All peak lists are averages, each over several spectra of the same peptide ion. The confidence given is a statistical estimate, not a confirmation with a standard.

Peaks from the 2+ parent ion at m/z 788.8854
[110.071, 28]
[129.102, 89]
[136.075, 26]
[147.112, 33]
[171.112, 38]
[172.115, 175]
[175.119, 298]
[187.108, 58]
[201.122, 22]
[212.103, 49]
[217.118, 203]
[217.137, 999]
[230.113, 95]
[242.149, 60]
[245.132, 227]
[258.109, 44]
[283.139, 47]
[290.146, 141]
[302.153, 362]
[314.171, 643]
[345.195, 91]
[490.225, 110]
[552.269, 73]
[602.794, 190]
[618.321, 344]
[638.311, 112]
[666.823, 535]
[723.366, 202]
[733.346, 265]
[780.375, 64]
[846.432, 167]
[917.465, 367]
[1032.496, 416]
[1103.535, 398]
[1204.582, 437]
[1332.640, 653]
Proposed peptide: MIGATADAIDKAEDR (0.99)
Intensity explained: 82%; Protein match: Carbamoyl phosphate synthase large chain (carB, P00968); Location: 115-129; Species: Escherichia coli; Stretches of unproven order: A12-E13
Explained peaks: y1 at 175.119 | y2 at 290.146 | y4 at 490.225 | y5 at 618.321 | y6 at 733.346 | y7 at 846.432 | y8 at 917.465 | y9 at 1032.496 | y10 at 1103.535 | y10^2 at 552.269 | y11 at 1204.582 | y11^2 at 602.794 | y12^2 at 638.311 | y13 at 1332.640 | y13^2 at 666.823 | y14^2 at 723.366 | b2 at 245.132 | b3 at 302.153 | a2 at 217.137 | p-NH3^2 at 780.375 | int. IG at 171.112 | int. GAT-H2O at 212.103 | int. GAT at 230.113 | int. IGA at 242.149 | int. ADA at 258.109

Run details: Organism of origin: Escherichia coli. MS2 fragmentation method: HCD.